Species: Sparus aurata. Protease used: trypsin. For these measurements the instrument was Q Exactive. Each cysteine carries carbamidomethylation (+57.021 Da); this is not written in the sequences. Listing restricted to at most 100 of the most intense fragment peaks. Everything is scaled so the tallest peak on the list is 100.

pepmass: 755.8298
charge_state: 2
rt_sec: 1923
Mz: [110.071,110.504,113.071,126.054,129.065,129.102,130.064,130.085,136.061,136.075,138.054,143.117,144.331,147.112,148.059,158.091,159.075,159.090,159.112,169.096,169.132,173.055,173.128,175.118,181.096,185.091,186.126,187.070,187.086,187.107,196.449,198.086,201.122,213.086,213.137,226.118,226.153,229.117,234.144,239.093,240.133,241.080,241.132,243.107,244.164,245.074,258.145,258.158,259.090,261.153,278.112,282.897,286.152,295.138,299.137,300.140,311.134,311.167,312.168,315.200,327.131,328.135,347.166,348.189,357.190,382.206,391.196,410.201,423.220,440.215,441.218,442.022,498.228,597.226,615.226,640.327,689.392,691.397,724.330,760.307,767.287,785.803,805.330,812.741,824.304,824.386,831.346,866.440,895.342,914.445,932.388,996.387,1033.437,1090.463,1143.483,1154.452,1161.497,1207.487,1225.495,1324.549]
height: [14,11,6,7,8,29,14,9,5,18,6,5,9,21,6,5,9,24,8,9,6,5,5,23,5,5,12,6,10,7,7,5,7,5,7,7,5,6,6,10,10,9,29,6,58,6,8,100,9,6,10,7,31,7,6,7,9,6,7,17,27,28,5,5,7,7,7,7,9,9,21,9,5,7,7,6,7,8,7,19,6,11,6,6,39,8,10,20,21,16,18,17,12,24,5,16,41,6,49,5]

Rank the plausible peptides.
1) WVAGTTAGGCM(+15.99)NNR 99%

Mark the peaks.
y1 at 175.118, y6 at 767.287, y7 at 824.304, y8 at 895.342, y9 at 996.387, y11 at 1154.452, y12 at 1225.495, y13 at 1324.549, b2 at 286.152, b3 at 357.190, y1-NH3 at 158.091, y7-CH4SO at 760.307, y8-CH4SO at 831.346, y9-CH4SO at 932.388, y10-CH4SO at 1033.437, y11-CH4SO at 1090.463, y12-CH4SO at 1161.497, y12-H2O at 1207.487, a2 at 258.158, imm. W at 159.090

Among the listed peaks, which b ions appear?
b2 and b3.

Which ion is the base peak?
mz=258.158; ion=a2; description=the first 2 residues (WV), charge 1+, minus CO

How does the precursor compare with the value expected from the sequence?
The m/z calculates to 755.8299, so the error is -0.2 ppm.

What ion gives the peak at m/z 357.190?
m/z 357.190 is b3: the first 3 residues (WVA), charge 1+.